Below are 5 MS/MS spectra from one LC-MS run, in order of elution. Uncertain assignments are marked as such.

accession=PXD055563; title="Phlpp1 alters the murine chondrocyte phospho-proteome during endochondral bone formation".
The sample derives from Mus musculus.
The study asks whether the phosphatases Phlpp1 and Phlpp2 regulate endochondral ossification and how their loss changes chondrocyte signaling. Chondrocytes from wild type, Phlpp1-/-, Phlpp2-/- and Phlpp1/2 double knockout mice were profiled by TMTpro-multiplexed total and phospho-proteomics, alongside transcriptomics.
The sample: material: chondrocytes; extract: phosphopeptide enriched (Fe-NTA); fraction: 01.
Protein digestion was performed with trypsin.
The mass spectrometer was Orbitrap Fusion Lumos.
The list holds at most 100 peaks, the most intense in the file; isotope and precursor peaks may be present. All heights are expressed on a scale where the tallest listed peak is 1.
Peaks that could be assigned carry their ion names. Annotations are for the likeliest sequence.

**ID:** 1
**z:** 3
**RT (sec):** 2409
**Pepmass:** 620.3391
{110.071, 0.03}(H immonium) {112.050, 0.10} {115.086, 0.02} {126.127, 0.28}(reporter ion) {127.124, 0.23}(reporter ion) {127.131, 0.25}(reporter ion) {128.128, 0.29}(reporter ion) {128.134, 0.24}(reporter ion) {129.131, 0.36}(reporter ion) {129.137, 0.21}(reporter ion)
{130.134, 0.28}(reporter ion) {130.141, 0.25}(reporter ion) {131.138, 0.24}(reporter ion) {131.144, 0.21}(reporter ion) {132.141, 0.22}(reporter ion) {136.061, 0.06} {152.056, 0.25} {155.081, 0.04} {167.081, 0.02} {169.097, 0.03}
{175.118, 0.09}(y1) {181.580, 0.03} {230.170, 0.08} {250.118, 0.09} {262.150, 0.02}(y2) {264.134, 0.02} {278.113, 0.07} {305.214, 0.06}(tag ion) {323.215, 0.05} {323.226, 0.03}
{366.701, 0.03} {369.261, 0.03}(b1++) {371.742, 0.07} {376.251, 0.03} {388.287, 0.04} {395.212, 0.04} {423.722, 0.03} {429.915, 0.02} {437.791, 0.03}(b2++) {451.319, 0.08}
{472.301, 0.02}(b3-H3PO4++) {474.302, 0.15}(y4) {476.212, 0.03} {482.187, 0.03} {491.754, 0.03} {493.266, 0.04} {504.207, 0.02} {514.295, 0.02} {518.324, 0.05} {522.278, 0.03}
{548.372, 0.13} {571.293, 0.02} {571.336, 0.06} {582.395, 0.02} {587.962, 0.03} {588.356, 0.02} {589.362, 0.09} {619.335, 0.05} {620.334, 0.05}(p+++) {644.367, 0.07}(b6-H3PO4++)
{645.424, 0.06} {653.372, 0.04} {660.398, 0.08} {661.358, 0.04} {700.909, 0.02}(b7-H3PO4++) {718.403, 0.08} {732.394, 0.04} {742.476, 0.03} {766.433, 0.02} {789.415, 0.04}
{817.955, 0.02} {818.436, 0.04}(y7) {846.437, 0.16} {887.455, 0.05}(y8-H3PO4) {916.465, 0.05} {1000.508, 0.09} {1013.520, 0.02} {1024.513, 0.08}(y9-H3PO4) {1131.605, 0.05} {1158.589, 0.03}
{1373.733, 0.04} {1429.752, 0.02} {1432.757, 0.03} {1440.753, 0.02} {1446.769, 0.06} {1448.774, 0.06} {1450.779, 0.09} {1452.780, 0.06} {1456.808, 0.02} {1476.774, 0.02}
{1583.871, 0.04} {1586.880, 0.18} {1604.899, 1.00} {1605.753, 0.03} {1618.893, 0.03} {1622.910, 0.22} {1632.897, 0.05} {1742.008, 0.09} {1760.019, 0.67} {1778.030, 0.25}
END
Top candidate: [+304.2071]-K[+304.2071]HS[+79.9663]QTDLVSR
Confidence in the match: highly likely, 90%

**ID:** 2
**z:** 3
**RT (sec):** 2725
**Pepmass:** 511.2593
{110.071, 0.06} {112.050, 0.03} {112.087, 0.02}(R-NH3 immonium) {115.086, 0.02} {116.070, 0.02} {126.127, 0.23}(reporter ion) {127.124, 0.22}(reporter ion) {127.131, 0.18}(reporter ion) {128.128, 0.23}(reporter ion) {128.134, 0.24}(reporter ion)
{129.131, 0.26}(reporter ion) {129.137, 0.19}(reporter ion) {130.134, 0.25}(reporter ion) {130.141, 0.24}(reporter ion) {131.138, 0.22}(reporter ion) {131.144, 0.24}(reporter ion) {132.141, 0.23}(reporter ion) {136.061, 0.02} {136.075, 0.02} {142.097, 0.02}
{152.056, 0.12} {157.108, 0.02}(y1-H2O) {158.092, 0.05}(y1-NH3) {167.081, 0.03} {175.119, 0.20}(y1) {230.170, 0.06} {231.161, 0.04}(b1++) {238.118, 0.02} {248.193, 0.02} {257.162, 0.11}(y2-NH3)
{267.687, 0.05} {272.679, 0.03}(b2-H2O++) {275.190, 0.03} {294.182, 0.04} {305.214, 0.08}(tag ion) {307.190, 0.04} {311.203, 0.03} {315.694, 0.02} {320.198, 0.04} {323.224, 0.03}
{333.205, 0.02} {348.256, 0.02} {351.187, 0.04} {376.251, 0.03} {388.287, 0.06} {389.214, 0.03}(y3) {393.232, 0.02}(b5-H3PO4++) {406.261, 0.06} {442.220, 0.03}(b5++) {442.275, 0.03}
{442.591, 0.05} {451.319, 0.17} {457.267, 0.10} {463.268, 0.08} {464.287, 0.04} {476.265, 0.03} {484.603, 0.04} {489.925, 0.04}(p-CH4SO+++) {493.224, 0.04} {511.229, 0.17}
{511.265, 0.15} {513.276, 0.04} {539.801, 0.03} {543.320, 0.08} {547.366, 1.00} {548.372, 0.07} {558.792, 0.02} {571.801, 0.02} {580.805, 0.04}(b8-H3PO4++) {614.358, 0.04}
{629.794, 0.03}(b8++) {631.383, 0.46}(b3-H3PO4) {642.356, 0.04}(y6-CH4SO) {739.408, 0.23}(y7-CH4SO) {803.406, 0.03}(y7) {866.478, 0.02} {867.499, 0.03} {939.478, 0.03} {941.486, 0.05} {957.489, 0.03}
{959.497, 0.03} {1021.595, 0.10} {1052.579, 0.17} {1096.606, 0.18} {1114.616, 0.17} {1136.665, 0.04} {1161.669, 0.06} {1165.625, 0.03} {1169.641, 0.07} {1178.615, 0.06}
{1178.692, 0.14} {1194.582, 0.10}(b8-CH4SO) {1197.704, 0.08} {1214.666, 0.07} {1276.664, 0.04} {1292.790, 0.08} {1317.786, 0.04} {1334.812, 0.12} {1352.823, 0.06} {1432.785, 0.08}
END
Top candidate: [+304.2071]-RTS[+79.9663]PGM[+15.9949]IDVR
Confidence in the match: about even, 50%
Close rivals: [+304.2071]-RT[+79.9663]SPGM[+15.9949]IDVR, about even, 50%

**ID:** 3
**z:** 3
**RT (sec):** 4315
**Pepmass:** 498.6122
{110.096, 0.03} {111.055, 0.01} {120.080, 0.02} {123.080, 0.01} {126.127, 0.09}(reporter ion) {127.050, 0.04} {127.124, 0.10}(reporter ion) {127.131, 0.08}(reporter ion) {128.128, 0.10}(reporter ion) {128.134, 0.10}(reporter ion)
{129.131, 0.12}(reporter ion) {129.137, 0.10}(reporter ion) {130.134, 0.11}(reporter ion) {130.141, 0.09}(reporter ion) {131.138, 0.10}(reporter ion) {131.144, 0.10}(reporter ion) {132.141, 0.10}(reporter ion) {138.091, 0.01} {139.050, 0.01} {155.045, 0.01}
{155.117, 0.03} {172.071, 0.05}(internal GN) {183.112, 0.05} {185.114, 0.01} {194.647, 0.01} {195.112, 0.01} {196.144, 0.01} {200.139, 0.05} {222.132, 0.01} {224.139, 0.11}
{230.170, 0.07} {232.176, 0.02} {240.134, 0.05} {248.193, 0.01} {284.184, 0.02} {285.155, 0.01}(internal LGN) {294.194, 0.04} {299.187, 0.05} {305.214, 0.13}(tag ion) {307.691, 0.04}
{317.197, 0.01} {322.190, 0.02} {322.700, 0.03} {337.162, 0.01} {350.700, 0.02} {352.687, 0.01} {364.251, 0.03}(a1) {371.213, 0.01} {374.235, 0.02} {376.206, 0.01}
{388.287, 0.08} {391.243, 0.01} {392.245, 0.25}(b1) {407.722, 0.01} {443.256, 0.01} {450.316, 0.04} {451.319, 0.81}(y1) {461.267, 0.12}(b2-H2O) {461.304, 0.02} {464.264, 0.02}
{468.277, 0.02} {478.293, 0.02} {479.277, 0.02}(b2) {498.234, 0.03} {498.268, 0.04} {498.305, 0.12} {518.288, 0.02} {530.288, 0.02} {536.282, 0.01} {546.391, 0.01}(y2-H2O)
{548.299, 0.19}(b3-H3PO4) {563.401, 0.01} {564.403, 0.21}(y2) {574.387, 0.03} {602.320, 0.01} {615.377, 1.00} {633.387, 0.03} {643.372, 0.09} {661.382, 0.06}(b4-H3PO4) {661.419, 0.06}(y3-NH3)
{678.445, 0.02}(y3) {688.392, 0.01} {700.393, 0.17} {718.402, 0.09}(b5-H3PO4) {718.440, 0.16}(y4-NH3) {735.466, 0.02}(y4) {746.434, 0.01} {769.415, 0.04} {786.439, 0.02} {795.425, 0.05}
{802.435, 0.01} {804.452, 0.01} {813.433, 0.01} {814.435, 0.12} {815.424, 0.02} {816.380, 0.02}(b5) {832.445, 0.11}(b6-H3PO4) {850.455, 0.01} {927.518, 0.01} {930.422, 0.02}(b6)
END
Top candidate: [+304.2071]-SSS[+79.9663]LGNLK[+304.2071]
Confidence in the match: highly likely, 90%
Close rivals: [+304.2071]-SS[+79.9663]SLGNLK[+304.2071], less likely, 5%

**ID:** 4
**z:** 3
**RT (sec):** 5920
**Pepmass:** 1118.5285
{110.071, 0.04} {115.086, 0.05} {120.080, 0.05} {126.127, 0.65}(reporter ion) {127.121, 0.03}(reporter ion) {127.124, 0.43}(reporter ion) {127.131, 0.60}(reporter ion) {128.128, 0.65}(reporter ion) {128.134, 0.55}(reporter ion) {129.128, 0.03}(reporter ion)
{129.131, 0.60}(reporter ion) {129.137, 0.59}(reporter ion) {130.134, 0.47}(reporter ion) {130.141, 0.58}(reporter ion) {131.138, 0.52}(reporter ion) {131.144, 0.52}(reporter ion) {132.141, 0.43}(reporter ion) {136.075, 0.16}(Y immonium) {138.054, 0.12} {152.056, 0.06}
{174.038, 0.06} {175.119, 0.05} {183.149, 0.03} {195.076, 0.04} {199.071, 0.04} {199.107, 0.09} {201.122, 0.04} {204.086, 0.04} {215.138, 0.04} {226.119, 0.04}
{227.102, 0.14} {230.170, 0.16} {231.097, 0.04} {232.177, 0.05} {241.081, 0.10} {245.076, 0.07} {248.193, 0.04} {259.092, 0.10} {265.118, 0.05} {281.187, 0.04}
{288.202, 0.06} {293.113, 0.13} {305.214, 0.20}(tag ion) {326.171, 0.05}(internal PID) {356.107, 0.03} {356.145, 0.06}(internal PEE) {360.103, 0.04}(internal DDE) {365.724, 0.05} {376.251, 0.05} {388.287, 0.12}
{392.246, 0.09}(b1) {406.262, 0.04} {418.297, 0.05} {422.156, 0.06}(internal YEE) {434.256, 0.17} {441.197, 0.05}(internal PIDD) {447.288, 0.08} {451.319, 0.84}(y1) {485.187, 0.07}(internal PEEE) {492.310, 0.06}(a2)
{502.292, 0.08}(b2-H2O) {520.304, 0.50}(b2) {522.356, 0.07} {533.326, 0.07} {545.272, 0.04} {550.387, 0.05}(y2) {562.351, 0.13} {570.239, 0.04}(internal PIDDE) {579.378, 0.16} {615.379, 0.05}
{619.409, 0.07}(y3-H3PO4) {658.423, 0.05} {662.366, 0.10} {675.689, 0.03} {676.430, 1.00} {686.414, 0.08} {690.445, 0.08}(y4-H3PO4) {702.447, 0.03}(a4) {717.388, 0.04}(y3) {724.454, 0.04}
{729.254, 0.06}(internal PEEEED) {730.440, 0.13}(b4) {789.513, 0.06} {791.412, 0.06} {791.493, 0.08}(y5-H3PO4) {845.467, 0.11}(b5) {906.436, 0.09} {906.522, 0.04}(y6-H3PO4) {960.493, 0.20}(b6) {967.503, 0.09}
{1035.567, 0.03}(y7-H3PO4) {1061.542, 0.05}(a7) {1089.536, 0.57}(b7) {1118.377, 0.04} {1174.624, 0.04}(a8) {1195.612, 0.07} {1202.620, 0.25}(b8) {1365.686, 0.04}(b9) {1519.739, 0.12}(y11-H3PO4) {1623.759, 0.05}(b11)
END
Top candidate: [+304.2071]-SQPIDDEIYEELPEEEEDTAS[+79.9663]VK[+304.2071]
Confidence in the match: almost certain, 99%

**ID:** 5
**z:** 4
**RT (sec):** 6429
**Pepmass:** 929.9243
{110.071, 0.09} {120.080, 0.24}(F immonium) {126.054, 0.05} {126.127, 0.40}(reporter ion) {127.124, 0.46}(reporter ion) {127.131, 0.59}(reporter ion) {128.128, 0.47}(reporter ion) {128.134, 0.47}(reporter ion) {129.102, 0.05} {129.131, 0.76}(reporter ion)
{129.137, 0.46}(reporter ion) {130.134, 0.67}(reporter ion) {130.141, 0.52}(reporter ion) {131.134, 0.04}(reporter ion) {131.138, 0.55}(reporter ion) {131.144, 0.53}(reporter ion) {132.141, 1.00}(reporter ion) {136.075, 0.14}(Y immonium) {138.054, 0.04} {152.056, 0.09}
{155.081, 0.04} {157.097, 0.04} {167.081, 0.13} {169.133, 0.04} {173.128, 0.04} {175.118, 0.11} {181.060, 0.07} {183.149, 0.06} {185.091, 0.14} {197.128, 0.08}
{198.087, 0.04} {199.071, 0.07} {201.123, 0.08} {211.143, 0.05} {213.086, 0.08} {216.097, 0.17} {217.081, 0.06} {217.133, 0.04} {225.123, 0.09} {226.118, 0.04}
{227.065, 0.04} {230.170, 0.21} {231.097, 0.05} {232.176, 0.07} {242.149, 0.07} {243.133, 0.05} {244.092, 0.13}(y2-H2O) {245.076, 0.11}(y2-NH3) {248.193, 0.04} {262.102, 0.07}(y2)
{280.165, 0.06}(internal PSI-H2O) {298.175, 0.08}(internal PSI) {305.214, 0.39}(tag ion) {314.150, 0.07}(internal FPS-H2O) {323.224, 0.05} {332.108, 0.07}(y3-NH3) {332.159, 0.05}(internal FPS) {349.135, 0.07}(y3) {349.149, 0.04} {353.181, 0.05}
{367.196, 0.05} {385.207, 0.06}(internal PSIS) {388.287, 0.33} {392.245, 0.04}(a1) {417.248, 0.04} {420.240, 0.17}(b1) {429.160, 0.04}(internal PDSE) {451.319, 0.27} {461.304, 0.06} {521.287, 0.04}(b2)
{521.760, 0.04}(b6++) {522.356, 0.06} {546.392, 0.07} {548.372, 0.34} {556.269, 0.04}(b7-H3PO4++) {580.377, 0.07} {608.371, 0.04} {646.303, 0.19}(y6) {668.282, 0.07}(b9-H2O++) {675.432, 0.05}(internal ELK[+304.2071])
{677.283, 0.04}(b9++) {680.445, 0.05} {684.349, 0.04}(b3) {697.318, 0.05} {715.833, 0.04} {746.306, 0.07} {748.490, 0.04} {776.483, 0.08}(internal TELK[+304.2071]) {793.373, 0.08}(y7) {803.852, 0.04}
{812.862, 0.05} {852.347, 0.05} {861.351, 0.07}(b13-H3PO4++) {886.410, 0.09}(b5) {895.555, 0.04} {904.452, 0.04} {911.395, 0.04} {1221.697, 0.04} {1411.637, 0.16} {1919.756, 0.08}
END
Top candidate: [+304.2071]-DTYSDRS[+79.9663]GSSS[+79.9663]PDSEITELK[+304.2071]FPSISQD
Confidence in the match: about even, 45%
Close rivals: [+304.2071]-DTYSDRS[+79.9663]GS[+79.9663]SSPDSEITELK[+304.2071]FPSISQD, less likely, 25%; [+304.2071]-DTYSDRS[+79.9663]GSS[+79.9663]SPDSEITELK[+304.2071]FPSISQD, less likely, 15%; [+304.2071]-DTYSDRSGS[+79.9663]SS[+79.9663]PDSEITELK[+304.2071]FPSISQD, less likely, 5%